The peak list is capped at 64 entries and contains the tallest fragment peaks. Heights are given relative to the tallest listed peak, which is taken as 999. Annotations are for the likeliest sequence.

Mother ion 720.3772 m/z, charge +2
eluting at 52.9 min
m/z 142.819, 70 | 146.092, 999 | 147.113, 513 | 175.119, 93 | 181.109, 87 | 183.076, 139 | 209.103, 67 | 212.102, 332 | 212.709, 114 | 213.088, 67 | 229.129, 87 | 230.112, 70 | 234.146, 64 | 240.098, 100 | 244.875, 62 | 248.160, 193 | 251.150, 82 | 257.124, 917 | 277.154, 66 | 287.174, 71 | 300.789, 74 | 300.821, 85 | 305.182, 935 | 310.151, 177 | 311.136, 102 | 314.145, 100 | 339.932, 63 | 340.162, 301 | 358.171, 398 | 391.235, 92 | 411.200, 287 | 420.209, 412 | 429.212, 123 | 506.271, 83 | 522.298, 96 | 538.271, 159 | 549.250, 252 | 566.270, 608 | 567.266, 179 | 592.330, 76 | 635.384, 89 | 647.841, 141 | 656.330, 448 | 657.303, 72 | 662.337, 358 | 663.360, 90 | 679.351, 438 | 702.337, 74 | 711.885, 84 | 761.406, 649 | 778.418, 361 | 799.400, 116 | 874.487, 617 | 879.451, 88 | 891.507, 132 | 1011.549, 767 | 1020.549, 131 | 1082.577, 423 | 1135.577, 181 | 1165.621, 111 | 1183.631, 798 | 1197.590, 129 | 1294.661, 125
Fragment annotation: 305.18 is y3+ | 257.12 is b2+ | 1183.63 is y11+ | 1011.55 is y9+ | 761.41 is y7+ | 874.49 is y8+ | 566.27 is b5+ | 147.11 is y1+ | 679.35 is b6+ | 1082.58 is y10+ | 420.21 is y4+ | 358.17 is b3+ | 778.42 is b7+ | 662.34 is y6+ | 212.10 is internal-QT-H2O | 340.16 is b3-H2O+ | 411.20 is b4-H2O+ | 549.25 is y5+ | 248.16 is y2+ | 1135.58 is b10+ | 310.15 is internal-TAH | 538.27 is a5+ | 647.84 is y12-NH3++ | 891.51 is b8+ | 1020.55 is b9+ | 1294.66 is y12-NH3+ | 429.21 is b4+ | 1165.62 is y11-H2O+ | 240.10 is b2-NH3+ | 229.13 is a2+ | 181.11 is internal-AH-CO | 506.27 is y9++ | 251.15 is internal-HI | 287.17 is y3-H2O+ | 230.11 is internal-QT | 209.10 is internal-AH
Interpretation: [Carbamidomethyl]-AQTAHIVLEDGTK (75%); alternatively something unlisted (25%)

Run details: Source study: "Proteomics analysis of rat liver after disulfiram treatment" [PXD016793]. The material is from Rattus norvegicus. Experimental condition: strain: Sprague-Dawley; material: liver; treatment: disulfiram; dose: 100 mg/kg body weight; medium: standard diet; time: 12 weeks. The proteins were cleaved with trypsin. Spectra were recorded on Q Exactive using HCD fragmentation.